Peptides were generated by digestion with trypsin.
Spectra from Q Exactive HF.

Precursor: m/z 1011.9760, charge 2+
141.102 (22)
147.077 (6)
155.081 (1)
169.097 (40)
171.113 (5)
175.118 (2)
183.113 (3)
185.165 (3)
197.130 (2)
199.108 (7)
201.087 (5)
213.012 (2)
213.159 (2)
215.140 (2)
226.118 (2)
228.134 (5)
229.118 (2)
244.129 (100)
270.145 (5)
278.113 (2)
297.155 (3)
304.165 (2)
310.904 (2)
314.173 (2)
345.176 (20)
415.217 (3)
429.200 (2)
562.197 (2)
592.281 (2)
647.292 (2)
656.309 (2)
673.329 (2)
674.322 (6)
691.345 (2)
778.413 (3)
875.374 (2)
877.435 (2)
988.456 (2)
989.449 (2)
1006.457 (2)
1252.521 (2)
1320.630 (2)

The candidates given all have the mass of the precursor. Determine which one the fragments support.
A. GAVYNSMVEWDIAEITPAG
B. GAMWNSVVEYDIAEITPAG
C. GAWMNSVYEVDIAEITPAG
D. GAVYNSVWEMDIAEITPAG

D: GAVYNSVWEMDIAEITPAG.

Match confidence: near certain
Annotation:
147.077  y2 +AG
244.129  y3 +P
345.176  y4 +T
228.134  b3 +GAV
592.281  b6 +YNS
691.345  b7 +V
877.435  b8 +W
1006.457  b9 +E
1252.521  b11 +MD
226.118  y3-H2O
673.329  b7-H2O
674.322  b7-NH3
988.456  b9-H2O
989.449  b9-NH3
141.102  int. PA-CO
169.097  int. PA
171.113  int. AV
197.130  int. IT-H2O
199.108  int. TP
201.087  int. AE
215.140  int. IT
229.118  int. DI
270.145  int. TPA
278.113  int. YN
314.173  int. IAE
415.217  int. AEIT
429.200  int. DIAE
562.197  int. WEMD